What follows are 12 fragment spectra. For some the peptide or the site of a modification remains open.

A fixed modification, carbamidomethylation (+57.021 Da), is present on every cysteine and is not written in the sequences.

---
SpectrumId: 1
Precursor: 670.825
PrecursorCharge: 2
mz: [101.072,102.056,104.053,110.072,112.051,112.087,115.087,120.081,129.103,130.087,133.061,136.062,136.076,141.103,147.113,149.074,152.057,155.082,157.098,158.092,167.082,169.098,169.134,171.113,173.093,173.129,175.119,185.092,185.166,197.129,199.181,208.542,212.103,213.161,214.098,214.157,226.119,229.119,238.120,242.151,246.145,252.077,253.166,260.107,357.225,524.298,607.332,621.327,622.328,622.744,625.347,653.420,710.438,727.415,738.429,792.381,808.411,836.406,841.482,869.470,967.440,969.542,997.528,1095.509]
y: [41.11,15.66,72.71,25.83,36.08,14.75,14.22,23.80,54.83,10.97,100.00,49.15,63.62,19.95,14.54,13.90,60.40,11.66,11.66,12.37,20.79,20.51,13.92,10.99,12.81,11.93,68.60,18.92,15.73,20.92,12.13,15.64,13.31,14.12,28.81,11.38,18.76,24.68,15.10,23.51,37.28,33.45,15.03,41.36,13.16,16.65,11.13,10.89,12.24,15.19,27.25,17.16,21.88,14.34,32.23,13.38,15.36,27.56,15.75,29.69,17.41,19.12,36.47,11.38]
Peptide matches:
1) IRANS[+79.9663]TIMQLN, probability 80%
2) IRANST[+79.9663]IMQLN, probability 20%
Localization is not certain.
Peak identities (first sequence):
ion	m/z
y1	133.061
M immonium	104.053
Q immonium	101.072
y2	246.145
b9-H3PO4	997.528
b7-H3PO4	738.429
b8-H3PO4	869.470
b7	836.406
b6-H3PO4	625.347
y2-NH3	229.119
b8	967.440
b5-H3PO4	524.298
a7	808.411
b2-NH3	253.166
R-NH3 immonium	112.087
b9	1095.509

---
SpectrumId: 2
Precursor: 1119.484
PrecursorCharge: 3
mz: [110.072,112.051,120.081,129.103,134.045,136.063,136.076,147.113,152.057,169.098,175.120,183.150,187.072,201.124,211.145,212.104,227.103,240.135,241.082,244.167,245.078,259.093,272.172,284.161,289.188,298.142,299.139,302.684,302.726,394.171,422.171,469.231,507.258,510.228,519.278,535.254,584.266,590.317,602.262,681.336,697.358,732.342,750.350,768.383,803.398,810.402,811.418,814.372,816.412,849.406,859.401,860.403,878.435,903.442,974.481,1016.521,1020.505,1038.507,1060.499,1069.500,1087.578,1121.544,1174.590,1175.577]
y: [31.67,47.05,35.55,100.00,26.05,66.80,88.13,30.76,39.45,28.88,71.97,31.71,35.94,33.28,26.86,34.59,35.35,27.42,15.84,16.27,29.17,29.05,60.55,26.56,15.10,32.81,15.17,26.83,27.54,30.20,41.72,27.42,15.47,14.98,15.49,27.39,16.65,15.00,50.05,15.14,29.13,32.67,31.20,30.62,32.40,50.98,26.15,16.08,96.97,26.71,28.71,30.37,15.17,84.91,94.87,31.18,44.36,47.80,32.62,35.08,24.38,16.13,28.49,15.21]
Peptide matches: unidentified

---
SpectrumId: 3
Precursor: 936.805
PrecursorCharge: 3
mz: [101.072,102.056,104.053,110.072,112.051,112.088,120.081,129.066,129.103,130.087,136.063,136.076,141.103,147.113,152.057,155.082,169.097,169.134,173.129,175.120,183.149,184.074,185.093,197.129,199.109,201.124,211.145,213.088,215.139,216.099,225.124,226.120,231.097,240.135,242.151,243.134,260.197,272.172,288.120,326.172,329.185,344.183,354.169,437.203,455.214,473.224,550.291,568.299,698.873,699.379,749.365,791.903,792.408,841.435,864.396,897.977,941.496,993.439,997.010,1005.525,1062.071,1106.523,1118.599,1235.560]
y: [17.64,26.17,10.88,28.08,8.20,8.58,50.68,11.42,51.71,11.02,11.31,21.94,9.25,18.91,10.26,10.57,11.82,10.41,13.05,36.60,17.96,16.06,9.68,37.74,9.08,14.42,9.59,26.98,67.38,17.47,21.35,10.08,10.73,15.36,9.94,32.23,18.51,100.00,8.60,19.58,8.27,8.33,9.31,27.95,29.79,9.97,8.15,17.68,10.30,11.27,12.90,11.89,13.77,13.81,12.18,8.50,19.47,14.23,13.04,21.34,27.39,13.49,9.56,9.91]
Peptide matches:
1) EIETLIQSLVGESRPVSVS[+79.9663]TGANSPR as its M+2 isotope, probability 30%
2) EIETLIQSLVGESRPVSVSTGANS[+79.9663]PR as its M+2 isotope, probability 30%
3) EIETLIQSLVGESRPVS[+79.9663]VSTGANSPR as its M+2 isotope, probability 20%
4) EIETLIQSLVGESRPVSVST[+79.9663]GANSPR as its M+2 isotope, probability 10%
5) something unlisted, probability 10%
Localization is not certain.
Peak identities (first sequence):
ion	m/z
y2	272.172
a2	215.139
internal PV	197.129
y1	175.120
b2	243.134
b4-H2O	455.214
y21-H3PO4²⁺	1062.071
internal ET-H2O	213.088
a1	102.056
b2-H2O	225.124
y20-H3PO4²⁺	1005.525
y19-H3PO4²⁺	941.496
b5-H2O	568.299
Q immonium	101.072
internal QS	216.099
internal SL	201.124
y17-H3PO4²⁺	841.435
y16-H3PO4²⁺ isotope	792.408
internal SL-CO	173.129
y16-H3PO4²⁺	791.903
internal GA	129.066
y14-H3PO4²⁺ isotope	699.379
internal ET	231.097
internal PV-CO	169.134
y14-H3PO4²⁺	698.873
b4	473.224
internal IQ	242.151
internal SP	185.093
b22-H3PO4²⁺	1118.599
b3-H2O	354.169
R-NH3 immonium	112.088
y18-H3PO4²⁺	897.977
a3	344.183
internal IQS	329.185

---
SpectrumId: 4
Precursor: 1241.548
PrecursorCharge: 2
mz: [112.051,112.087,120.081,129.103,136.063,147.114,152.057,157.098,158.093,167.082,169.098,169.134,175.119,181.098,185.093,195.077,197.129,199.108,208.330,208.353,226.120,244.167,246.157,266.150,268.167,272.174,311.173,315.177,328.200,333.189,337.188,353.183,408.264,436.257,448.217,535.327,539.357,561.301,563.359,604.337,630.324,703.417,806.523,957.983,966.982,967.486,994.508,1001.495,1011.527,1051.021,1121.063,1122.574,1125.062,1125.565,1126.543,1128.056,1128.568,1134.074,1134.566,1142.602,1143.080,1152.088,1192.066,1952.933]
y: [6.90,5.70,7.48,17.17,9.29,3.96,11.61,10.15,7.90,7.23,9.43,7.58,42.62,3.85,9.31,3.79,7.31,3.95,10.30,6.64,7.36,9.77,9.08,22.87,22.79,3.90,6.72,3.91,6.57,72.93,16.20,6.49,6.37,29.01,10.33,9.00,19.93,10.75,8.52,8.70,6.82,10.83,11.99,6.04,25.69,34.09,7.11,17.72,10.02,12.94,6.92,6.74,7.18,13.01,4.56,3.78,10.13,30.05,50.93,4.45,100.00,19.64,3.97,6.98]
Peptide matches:
1) S[+79.9663]PVSPTAGEFTFAPRQS[+79.9663]LDSAR as its M+1 isotope, probability 45%
2) SPVS[+79.9663]PTAGEFTFAPRQS[+79.9663]LDSAR as its M+1 isotope, probability 40%
3) something unlisted, probability 15%
Localization is not certain.
Peak identities (first sequence):
ion	m/z
y3	333.189
y1	175.119
y18-H3PO4²⁺ isotope	967.486
y18-H3PO4²⁺	966.982
b3-H3PO4	266.150
y5	561.301
y4	448.217
y9-H3PO4	1011.527
y2	246.157
y1-NH3	158.093
F immonium	120.081
b2-H3PO4	167.082
y6-H3PO4	630.324
b4-H3PO4	353.183
R-NH3 immonium	112.087
parent-H3PO4²⁺	1192.066
y3-H2O	315.177

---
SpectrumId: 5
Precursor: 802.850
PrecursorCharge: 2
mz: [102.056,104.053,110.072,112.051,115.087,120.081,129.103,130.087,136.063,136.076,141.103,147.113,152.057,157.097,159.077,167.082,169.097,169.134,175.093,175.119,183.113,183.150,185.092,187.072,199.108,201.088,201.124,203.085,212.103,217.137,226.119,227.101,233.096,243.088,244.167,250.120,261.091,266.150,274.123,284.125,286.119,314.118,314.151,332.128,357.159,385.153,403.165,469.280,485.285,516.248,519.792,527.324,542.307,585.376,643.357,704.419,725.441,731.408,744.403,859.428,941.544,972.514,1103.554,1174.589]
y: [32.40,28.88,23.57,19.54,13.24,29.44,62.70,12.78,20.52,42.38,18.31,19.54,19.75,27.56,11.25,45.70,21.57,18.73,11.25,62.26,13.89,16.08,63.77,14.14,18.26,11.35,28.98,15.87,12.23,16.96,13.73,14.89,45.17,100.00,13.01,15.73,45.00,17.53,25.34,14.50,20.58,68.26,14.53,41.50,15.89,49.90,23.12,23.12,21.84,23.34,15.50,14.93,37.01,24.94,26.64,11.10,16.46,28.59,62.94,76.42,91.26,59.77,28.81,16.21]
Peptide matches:
1) EMAAMLDTTGGALS[+79.9663]R as its M+1 isotope, probability 95%
PTMs: phosphorylation on S14; Calculated mass: 1602.6783 Da; Intensity explained: 40%
Peak identities:
ion	m/z
y9-H3PO4	859.428
b3-H2O	314.118
y8-H3PO4	744.403
y1	175.119
y10-H3PO4	972.514
b4-H2O	385.153
a2	233.096
b2	261.091
b3	332.128
y6-H3PO4	542.307
a1	102.056
M immonium	104.053
y11-H3PO4	1103.554
y7-H3PO4	643.357
internal MAA	274.123
b4	403.165
y5-H3PO4	485.285
y12-H3PO4	1174.589

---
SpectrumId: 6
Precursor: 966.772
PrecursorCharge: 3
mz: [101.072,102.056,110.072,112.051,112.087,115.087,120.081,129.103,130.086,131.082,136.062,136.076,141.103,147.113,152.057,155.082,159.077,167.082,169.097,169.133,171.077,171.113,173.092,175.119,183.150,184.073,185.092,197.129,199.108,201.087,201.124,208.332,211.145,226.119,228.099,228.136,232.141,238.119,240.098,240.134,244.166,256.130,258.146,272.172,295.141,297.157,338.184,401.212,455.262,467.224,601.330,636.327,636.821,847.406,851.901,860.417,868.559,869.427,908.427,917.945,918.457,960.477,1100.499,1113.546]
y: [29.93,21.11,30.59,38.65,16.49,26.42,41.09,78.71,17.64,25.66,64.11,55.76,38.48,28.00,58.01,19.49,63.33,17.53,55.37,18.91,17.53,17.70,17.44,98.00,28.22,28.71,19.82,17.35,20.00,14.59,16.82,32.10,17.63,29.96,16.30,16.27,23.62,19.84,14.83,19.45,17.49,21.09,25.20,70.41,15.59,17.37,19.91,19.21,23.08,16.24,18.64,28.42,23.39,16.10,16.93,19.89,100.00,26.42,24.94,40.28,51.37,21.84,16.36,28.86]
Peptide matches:
1) SASGTST[+79.9663]PNSGSSRPATPPLGPVEDEYR as its M+1 isotope, probability 35%
2) SASGTS[+79.9663]TPNSGSSRPATPPLGPVEDEYR as its M+1 isotope, probability 20%
3) SASGT[+79.9663]STPNSGSSRPATPPLGPVEDEYR as its M+1 isotope, probability 10%
4) SAS[+79.9663]GTSTPNSGSSRPATPPLGPVEDEYR as its M+1 isotope, probability 10%
5) something unlisted, probability 25%
Localization is not certain.
Peak identities (first sequence):
ion	m/z
y1	175.119
b2	159.077
Y immonium	136.076
b20-H3PO4²⁺	918.457
y21²⁺	1113.546
y11²⁺	636.327
a2	131.082
E immonium	102.056
y2	338.184
R-NH3 immonium	112.087
b3-H2O	228.099
y3	467.224

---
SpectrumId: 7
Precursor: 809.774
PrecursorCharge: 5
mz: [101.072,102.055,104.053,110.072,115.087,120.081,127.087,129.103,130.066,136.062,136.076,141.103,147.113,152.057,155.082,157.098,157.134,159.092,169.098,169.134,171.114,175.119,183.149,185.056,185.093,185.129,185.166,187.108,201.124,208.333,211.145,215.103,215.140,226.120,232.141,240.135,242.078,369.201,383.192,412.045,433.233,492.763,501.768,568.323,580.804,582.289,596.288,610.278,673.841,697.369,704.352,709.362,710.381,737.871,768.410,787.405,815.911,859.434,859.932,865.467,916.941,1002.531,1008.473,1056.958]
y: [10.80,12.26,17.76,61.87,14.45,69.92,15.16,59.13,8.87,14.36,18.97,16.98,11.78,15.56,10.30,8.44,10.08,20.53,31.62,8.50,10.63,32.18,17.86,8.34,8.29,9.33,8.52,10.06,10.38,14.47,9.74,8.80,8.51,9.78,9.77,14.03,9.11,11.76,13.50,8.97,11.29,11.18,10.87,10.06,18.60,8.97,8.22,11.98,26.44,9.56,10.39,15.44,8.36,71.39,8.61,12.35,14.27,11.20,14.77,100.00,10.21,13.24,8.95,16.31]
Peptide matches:
1) KESFASTSMS[+79.9663]PTTSHPSTPAVDSGVGAWGTHPAASAVHGR as its M+1 isotope, probability 35%
2) KESFAS[+79.9663]TSMSPTTSHPSTPAVDSGVGAWGTHPAASAVHGR as its M+1 isotope, probability 10%
3) KESFASTSMSPTTSHPST[+79.9663]PAVDSGVGAWGTHPAASAVHGR as its M+1 isotope, probability 10%
4) KES[+79.9663]FASTSMSPTTSHPSTPAVDSGVGAWGTHPAASAVHGR as its M+1 isotope, probability 10%
5) something unlisted, probability 35%
Localization is not certain.
Peak identities (first sequence):
ion	m/z
y9	865.467
y15²⁺	737.871
F immonium	120.081
H immonium	110.072
internal GV-CO	129.103
y1	175.119
internal PA	169.098
y13²⁺	673.841
W immonium	159.092
y12²⁺	580.804
M immonium	104.053
internal PA-CO	141.103
b20²⁺	1056.958
y14²⁺	709.362
y18²⁺ isotope	859.932
y17²⁺	815.911
b2-H2O	240.135
internal PSTP	383.192
y10	1002.531
y16²⁺	787.405
E immonium	102.055
y3	369.201
y9²⁺	433.233
y18²⁺	859.434
y10-H2O²⁺	492.763
y10²⁺	501.768
internal AV	171.114
y19²⁺	916.941
internal VD-CO	187.108
y4-NH3²⁺	226.120
y2	232.141
y7	697.369
internal VD	215.103
y8	768.410
internal GV	157.098
internal PS	185.093

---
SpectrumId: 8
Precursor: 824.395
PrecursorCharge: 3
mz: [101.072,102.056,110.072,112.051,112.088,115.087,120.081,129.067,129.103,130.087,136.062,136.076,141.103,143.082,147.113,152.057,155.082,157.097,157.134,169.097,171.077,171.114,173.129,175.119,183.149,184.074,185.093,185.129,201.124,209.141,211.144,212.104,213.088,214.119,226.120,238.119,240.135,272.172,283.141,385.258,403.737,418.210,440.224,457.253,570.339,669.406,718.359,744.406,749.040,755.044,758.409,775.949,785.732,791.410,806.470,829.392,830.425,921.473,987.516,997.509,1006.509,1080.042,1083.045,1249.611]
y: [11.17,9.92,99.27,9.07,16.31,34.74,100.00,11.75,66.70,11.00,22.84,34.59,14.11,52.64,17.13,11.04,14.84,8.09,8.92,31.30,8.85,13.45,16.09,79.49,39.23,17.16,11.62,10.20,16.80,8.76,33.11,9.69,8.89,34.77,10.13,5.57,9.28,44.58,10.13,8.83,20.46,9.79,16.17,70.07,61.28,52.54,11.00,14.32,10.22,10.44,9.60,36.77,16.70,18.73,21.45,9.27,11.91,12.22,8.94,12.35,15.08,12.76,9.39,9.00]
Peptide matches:
1) AAAFGIGRPSS[+79.9663]HDESTHVLPANR as its M+1 isotope, probability 40%
2) AAAFGIGRPS[+79.9663]SHDESTHVLPANR as its M+1 isotope, probability 35%
3) AAAFGIGRPSSHDES[+79.9663]THVLPANR as its M+1 isotope, probability 20%
Localization is not certain.
Peak identities (first sequence):
ion	m/z
F immonium	120.081
H immonium	110.072
y1	175.119
y4	457.253
y5	570.339
b2	143.082
y6	669.406
internal LP-CO	183.149
b3	214.119
a2	115.087
internal LP	211.144
internal PA	169.097
y7	806.470
y7²⁺	403.737
parent-H3PO4³⁺	791.410
R-NH3 immonium	112.088
y4-NH3	440.224
y19-H3PO4²⁺	1006.509
internal PA-CO	141.103
internal GI	171.114
y20-H3PO4²⁺	1080.042
internal PS	185.093
internal PAN	283.141
E immonium	102.056
b5	418.210
b13-H3PO4	1249.611
internal PS-CO	157.097

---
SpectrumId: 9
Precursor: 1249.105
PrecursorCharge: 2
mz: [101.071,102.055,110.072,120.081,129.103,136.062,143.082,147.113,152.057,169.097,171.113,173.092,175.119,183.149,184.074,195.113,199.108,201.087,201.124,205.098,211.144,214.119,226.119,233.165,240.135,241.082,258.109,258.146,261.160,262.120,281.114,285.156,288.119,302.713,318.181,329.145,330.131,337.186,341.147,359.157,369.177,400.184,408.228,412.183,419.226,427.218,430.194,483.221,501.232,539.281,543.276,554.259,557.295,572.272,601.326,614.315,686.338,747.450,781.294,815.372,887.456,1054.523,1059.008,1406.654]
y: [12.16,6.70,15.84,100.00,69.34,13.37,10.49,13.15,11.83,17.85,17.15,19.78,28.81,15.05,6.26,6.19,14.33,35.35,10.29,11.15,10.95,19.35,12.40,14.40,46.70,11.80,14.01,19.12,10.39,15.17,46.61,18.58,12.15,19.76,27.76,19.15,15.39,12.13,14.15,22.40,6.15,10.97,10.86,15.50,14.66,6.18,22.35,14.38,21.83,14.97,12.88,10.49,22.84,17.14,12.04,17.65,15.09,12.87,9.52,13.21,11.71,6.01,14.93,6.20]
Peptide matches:
1) ITDAAAAAVNDVTNALANTS[+79.9663]LTGNK as its M+1 isotope, probability 75%
2) ITDAAAAAVNDVTNALANT[+79.9663]SLTGNK as its M+1 isotope, probability 10%
Localization is not certain.
Peak identities (first sequence):
ion	m/z
y1-H2O	129.103
y3	318.181
b7	614.315
y4	419.226
y1	147.113
b6	543.276
y6-H3PO4	601.326
y9-H3PO4	887.456
y2	261.160

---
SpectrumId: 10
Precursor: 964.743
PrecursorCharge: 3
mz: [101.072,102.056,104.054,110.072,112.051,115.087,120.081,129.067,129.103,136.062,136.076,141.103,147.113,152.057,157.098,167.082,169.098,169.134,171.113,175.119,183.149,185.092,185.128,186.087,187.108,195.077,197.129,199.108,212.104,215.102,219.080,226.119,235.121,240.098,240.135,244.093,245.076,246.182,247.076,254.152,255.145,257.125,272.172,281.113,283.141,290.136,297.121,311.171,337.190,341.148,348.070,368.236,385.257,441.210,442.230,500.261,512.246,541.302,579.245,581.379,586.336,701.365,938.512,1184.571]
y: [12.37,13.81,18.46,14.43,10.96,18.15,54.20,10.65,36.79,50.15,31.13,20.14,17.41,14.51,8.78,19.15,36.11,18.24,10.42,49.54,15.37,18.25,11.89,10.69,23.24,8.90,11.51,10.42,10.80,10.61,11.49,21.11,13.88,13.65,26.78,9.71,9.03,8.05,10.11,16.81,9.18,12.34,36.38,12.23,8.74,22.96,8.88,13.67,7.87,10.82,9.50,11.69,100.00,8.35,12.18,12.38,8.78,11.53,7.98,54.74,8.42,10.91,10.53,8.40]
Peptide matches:
1) VPTSGVTFS[+79.9663]DEDEDM[+15.9949]DMDNQPVPIR as its M+2 isotope, probability 35%
2) VPTSGVT[+79.9663]FSDEDEDM[+15.9949]DMDNQPVPIR as its M+2 isotope, probability 25%
3) something unlisted, probability 40%
Localization is not certain.
Peak identities (first sequence):
ion	m/z
y3	385.257
y5	581.379
F immonium	120.081
y1	175.119
M immonium	104.054
a2	169.134
E immonium	102.056
Q immonium	101.072
b5	442.230
y3-NH3	368.236
b6	541.302
b2	197.129
y8	938.512
y10	1184.571

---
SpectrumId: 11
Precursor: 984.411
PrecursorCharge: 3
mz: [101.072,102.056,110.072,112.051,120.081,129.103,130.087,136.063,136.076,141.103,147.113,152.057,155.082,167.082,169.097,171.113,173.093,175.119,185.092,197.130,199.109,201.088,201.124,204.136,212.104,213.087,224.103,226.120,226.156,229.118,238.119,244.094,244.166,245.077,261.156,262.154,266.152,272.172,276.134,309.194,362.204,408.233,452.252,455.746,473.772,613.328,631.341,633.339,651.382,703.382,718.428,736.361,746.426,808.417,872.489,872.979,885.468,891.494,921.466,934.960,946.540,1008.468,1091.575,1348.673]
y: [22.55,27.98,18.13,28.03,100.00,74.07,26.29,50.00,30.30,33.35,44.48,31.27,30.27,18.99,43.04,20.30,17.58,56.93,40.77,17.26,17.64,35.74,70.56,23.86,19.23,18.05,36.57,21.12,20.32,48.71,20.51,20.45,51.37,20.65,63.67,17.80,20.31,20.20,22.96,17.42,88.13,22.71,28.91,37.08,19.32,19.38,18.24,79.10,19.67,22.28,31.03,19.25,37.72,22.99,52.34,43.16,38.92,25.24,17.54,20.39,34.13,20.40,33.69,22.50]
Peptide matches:
1) VETFRIPTNEDSDDDEDENS[+79.9663]SITGGK as its M+1 isotope, probability 40%
2) VETFRIPTNEDSDDDEDENSS[+79.9663]ITGGK as its M+1 isotope, probability 35%
3) VETFRIPT[+79.9663]NEDSDDDEDENSSITGGK as its M+1 isotope, probability 5%
4) something unlisted, probability 20%
Localization is not certain.
Peak identities (first sequence):
ion	m/z
F immonium	120.081
y4	362.204
b5	633.339
y1-H2O	129.103
a2	201.124
y3	261.156
b2	229.118
y1	147.113
b6	746.426
a6	718.428
E immonium	102.056
y1-NH3	130.087
y2	204.136
y7-H3PO4	631.341
y4-NH3²⁺	173.093

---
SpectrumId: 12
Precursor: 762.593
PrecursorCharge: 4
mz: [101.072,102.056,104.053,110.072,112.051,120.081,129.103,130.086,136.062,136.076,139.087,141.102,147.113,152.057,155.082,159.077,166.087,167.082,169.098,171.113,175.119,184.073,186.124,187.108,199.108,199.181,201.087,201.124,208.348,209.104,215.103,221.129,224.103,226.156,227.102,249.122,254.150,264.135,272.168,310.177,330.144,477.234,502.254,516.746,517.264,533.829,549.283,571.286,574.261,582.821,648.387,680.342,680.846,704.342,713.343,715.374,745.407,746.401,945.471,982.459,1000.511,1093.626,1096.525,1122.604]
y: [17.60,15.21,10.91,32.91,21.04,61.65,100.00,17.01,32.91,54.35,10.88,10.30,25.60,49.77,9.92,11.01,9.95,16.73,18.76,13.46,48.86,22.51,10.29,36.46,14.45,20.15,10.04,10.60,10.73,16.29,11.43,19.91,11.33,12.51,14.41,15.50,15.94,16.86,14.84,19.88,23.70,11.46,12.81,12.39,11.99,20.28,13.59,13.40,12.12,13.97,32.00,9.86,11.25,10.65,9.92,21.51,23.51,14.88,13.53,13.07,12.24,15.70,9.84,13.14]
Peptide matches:
1) ASLVDCICTGY[+79.9663]QELATSPPTSPTTSPGR as its M+1 isotope, probability 40%
2) ASLVDCICTGYQELATS[+79.9663]PPTSPTTSPGR as its M+1 isotope, probability 10%
3) something unlisted, probability 50%
Localization is not certain.
Peak identities (first sequence):
ion	m/z
Y immonium	136.076
y1	175.119
y7	715.374
Q immonium	101.072
b3-H2O	254.150
E immonium	102.056
y11²⁺	549.283
y10	1000.511
b2	159.077

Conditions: The sample comes from Neurospora crassa. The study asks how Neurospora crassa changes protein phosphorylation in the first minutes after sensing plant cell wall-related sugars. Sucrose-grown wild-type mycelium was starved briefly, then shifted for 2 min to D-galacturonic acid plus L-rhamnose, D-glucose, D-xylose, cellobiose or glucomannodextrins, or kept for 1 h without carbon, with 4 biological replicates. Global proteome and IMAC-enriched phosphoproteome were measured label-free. Proteins were proteolysed with trypsin. Acquisition was done on Q Exactive.